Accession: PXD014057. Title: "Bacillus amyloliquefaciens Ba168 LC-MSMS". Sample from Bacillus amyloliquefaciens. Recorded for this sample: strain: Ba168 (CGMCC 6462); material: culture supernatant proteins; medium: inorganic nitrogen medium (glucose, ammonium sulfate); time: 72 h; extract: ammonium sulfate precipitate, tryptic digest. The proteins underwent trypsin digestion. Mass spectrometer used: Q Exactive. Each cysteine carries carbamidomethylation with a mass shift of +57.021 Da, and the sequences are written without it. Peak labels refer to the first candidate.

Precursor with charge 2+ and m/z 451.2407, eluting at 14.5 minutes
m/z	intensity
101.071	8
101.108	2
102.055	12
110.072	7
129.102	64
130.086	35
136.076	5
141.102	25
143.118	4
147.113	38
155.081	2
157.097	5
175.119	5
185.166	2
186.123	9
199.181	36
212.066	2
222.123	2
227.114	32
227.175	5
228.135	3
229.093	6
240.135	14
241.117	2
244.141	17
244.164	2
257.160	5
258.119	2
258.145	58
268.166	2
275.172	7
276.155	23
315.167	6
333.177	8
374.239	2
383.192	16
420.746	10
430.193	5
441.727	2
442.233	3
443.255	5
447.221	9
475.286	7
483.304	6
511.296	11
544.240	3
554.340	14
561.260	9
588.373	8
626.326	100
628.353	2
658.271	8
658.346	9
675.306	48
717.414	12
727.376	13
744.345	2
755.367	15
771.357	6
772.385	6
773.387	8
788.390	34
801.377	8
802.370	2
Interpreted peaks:
m/z 147.113: y1
m/z 276.155: y2
m/z 658.346: y6
m/z 244.141: b2
m/z 511.296: b5
m/z 626.326: b6
m/z 755.367: b7
m/z 129.102: y1-H2O
m/z 130.086: y1-NH3
m/z 258.145: y2-H2O
m/z 227.114: b2-NH3
m/z 483.304: a5
m/z 727.376: a7
m/z 442.233: precursor-H2O++
m/z 155.081: PG internal
m/z 268.166: PGL internal
m/z 383.192: PGLD internal
m/z 101.108: Imm-K
m/z 102.055: Imm-E
Best hit: SRPGLDEK
Confidence: good, 95%
Alternative assignments: none found
PTMs: none; Matched intensity: 55%; Bond coverage: 4 of 7; Protein: ATP-dependent dethiobiotin synthetase BioD (bioD, Q70JZ0); Protein positions: 176-183; Protein's organism: Bacillus amyloliquefaciens; Measured neutral mass: 900.467 Da; Residues whose order the peaks leave open: S1-R2, P3-L5